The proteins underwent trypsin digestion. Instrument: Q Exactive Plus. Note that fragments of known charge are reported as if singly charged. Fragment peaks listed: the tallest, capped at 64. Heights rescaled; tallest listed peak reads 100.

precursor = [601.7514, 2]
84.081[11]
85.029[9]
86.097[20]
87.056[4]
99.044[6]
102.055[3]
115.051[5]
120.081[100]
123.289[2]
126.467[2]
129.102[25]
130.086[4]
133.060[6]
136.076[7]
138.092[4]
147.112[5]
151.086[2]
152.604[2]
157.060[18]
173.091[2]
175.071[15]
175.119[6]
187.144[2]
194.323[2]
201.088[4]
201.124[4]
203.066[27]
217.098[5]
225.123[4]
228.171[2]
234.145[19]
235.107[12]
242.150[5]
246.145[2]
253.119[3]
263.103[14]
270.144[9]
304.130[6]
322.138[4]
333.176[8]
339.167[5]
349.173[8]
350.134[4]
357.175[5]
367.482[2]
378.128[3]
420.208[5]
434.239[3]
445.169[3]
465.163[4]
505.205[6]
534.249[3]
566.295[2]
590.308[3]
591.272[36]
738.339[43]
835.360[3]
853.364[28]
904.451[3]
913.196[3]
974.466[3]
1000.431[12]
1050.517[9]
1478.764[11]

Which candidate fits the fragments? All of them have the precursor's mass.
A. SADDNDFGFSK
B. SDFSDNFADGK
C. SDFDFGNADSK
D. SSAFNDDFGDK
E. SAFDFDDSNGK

C, i.e. SDFDFGNADSK.

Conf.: 99%
Peak assignments: {"imm(F)": 120.081, "y7": 738.339, "y6": 591.272, "y8": 853.364, "b2": 203.066, "y1-H2O": 129.102, "y2": 234.145, "a2": 175.071, "internal DF": 263.103, "internal DF-CO": 235.107, "y9": 1000.431, "imm(K-NH3)": 84.081, "y3": 349.173, "y4": 420.208, "y1": 147.112, "a3": 322.138, "b3": 350.134, "b4": 465.163, "y1-NH3": 130.086, "imm(N)": 87.056, "internal DFD": 378.128, "y5": 534.249, "y8-H2O": 835.360}